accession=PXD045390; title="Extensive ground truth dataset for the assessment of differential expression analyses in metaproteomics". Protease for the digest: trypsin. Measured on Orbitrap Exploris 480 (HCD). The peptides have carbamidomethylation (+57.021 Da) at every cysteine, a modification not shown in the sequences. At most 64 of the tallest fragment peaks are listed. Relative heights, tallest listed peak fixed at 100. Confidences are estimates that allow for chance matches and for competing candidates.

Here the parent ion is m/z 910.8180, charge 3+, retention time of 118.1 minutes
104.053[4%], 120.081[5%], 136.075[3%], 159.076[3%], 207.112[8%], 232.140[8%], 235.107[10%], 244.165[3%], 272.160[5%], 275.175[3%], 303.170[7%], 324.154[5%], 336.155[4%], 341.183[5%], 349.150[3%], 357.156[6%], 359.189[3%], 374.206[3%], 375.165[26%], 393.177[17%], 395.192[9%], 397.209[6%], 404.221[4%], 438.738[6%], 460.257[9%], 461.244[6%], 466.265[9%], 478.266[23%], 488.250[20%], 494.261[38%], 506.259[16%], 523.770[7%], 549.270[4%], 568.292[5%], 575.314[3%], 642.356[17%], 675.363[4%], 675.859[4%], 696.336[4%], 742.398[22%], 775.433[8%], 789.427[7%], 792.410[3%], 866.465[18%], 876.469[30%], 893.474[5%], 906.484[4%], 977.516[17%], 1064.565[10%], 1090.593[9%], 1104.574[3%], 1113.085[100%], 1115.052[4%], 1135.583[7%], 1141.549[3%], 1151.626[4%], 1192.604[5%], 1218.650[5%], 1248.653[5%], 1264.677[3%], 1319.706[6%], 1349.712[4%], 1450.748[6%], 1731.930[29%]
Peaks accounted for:
| m/z | ion |
|---|---|
| 232.140 | y2 |
| 642.356 | y6 |
| 876.469 | y8 |
| 438.738 | y8^2+ |
| 977.516 | y9 |
| 1090.593 | y10 |
| 1218.650 | y12 |
| 1319.706 | y13 |
| 1450.748 | y14 |
| 1731.930 | y17 |
| 866.465 | y17^2+ |
| 1064.565 | y21^2+ |
| 1113.085 | y22^2+ |
| 1248.653 | y25^2+ |
| 235.107 | b2 |
| 336.155 | b3 |
| 393.177 | b4 |
| 506.259 | b5 |
| 1104.574 | y22-NH3^2+ |
| 375.165 | b4-H2O |
| 488.250 | b5-H2O |
| 207.112 | a2 |
| 478.266 | a5 |
| 159.076 | internal TG |
| 272.160 | internal TGL |
| 324.154 | internal PPE |
| 395.192 | internal PPEA |
| 397.209 | internal PEAV |
| 494.261 | internal PPEAV |
| 104.053 | imm. M |
| 120.081 | imm. F |
Matches:
1. SFTGLPPEAVPALMTGAITPHPALEGR, near certain
Elemental formula: C123H196N32O36S | Share of listed intensity explained: 73% | Bonds covered: 14 of 26 | Order not shown by the fragments: S1-F2, P7-V10, P11-L13, G16-A17, P20-H21, P22-E25, G26-R27